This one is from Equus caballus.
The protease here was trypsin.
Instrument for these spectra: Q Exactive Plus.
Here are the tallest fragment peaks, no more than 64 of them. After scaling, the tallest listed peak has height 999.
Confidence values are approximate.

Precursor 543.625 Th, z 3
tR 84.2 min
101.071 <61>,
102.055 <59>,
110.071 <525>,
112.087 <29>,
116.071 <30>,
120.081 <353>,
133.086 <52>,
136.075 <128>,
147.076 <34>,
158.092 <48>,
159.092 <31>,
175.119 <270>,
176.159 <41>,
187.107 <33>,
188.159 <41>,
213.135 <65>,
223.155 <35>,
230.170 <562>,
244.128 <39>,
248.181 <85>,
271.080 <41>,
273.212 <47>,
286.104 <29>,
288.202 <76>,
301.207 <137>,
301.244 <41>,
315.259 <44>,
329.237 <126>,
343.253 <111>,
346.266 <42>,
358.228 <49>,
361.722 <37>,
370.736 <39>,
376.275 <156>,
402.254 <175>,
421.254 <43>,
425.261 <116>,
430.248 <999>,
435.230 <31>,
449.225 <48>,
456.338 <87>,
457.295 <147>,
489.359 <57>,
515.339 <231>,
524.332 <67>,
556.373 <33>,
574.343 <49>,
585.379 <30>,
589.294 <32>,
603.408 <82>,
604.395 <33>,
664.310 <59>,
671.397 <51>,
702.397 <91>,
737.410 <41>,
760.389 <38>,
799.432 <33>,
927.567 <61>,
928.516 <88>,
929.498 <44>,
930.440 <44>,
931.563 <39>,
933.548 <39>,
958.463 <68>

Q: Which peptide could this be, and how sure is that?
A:
#1 (tmt)-VQVGDDDFVHIR (0.99)

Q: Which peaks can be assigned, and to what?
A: immonium Q at 101.071 | immonium H at 110.071 | immonium R-NH3 at 112.087 | immonium F at 120.081 | y1-NH3 at 158.092 | y1 at 175.119 | y3++ at 213.135 | intact tag at 230.170 | y2 at 288.202 | a1 at 301.244 | b1 at 329.237 | y3 at 425.261 | b2 at 457.295 | y4 at 524.332 | y5 at 671.397 | b7 at 958.463

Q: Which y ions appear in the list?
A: y1, y2, y3, y4 and y5.

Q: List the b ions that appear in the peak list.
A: b1, b2 and b7.